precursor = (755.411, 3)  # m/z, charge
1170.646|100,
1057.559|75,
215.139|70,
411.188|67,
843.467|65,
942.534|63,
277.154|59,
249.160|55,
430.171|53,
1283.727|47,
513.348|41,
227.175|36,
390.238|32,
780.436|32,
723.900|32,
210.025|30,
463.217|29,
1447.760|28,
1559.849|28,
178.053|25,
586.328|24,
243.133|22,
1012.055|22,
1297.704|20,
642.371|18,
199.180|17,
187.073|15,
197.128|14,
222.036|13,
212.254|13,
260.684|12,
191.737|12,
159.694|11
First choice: ELADYIIYIIDVSAGDKIPR 90%
Molecular formula: C104H166N24O32
Theoretical neutral mass: 2263.2100 Da
Intensity explained: 73%
Bonds covered: 9 of 19
Measured neutral mass: 2263.211 Da
Order not shown by the fragments: E1-L2, A3-I6, S13-D16, K17-R20
Peaks accounted for: 199.180 int. II-CO, 215.139 a2+, 227.175 int. II, 243.133 b2+, 249.160 int. YI-CO, 277.154 int. YI, 390.238 int. YII, 411.188 b4-H2O+, 463.217 int. LADY, 513.348 y4+, 642.371 y12++, 723.900 y13++, 780.436 y14++, 843.467 y8+, 942.534 y9+, 1057.559 y10+, 1170.646 y11+, 1283.727 y12+

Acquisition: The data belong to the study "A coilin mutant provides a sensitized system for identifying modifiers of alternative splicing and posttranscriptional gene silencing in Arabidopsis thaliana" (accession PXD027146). Source species: Arabidopsis thaliana. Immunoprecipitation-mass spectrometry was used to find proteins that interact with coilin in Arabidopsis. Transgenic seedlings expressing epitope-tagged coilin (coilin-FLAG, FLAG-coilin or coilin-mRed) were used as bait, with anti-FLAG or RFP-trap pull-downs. Conditions of this sample: strain: Col-0; material: seedlings; time: 2 weeks old. Protease used: trypsin. Run on Q Exactive, fragmented with HCD.